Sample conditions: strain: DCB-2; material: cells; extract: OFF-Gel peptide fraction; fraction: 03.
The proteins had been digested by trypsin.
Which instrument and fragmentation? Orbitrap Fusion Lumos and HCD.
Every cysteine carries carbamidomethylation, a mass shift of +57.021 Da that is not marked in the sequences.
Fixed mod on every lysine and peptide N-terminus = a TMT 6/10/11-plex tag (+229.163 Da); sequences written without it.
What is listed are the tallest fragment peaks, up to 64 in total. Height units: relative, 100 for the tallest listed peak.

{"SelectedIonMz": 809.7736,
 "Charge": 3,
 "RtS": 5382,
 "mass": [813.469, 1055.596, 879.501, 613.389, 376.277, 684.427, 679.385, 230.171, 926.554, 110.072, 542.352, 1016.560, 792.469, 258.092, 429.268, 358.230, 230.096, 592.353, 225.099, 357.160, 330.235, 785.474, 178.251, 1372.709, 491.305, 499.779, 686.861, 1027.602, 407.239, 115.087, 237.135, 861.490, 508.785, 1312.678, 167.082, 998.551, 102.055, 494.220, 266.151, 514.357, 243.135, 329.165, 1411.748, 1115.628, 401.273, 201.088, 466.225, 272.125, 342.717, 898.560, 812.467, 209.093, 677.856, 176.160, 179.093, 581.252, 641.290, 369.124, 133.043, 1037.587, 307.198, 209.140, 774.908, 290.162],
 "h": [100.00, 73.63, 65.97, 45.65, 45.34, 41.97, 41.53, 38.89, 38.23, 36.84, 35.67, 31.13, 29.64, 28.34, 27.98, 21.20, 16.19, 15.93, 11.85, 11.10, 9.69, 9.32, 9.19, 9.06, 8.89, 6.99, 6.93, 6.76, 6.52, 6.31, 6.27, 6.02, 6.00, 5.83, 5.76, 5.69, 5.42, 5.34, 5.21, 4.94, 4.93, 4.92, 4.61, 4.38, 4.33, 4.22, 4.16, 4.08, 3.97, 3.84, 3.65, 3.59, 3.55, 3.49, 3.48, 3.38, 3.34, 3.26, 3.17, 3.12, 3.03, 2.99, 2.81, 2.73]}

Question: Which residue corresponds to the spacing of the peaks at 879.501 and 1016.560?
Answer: It works out to 137.059, which fits histidine (H) (residue mass 137.059).

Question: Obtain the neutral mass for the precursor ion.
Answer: Using (m/z − 1.00728) × 3, the mass is 2426.299 Da.

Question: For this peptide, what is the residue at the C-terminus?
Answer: K, lysine.

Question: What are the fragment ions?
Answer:
376.277  y(1) +K
491.305  y(2) +D
592.353  y(3) +T
679.385  y(4) +S
792.469  y(5) +L
879.501  y(6) +S
1016.560  y(7) +H
508.785  y(7)^2+
1115.628  y(8) +V
1372.709  y(10) +PC
686.861  y(10)^2+
358.230  b(1) +Q
429.268  b(2) +A
542.352  b(3) +L
613.389  b(4) +A
684.427  b(5) +A
813.469  b(6) +E
926.554  b(7) +L
1055.596  b(8) +E
1312.678  b(10) +PC
1411.748  b(11) +V
774.908  b(12)^2+ +H
861.490  y(6)-H2O
998.551  y(7)-H2O
499.779  y(7)-H2O^2+
677.856  y(10)-H2O^2+
1037.587  b(8)-H2O
330.235  a(1)
401.273  a(2)
514.357  a(3)
785.474  a(6)
898.560  a(7)
1027.602  a(8)
201.088  int. AE
209.140  int. VH-CO
225.099  int. HS
230.096  int. PC-CO
237.135  int. VH
243.135  int. EL
258.092  int. PC
272.125  int. AAE
357.160  int. PCV
494.220  int. PCVH
581.252  int. PCVHS
102.055  E immonium
110.072  H immonium
133.043  C(cam) immonium
230.171  tag ion

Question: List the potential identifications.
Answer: QALAAELEPCVHSLSTDK
Certainty: near certain